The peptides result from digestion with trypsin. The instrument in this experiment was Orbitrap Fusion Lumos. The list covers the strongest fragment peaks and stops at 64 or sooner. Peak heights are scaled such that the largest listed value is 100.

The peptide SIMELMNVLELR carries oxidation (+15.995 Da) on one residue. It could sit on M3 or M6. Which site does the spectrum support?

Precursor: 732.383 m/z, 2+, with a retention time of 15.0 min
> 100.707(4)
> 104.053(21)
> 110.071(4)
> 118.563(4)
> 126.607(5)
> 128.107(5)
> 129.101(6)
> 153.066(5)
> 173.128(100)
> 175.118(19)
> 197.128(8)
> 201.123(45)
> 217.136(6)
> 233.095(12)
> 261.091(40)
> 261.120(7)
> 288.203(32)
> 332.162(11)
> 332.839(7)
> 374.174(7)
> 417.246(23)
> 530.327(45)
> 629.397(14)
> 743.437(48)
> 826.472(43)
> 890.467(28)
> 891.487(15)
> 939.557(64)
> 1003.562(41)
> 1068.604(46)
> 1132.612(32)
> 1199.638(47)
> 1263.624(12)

M6 fits y7 at 890.467, y8 at 1003.562 and y9 at 1132.612; the alternative, M3, fails to. The peptide is SIMELM(ox)NVLELR; the site is M6.

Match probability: 0.99
Peak labels:
- immonium M, 104.053
- a2, 173.128
- y1, 175.118
- b2, 201.123
- internal ME-CO, 233.095
- internal ME, 261.091
- y2, 288.203
- b3, 332.162
- internal IME, 374.174
- y3, 417.246
- y4, 530.327
- y5, 629.397
- y6, 743.437
- y7-CH4SO, 826.472
- y7, 890.467
- y8-CH4SO, 939.557
- y8, 1003.562
- y9-CH4SO, 1068.604
- y9, 1132.612
- y10-CH4SO, 1199.638
- y10, 1263.624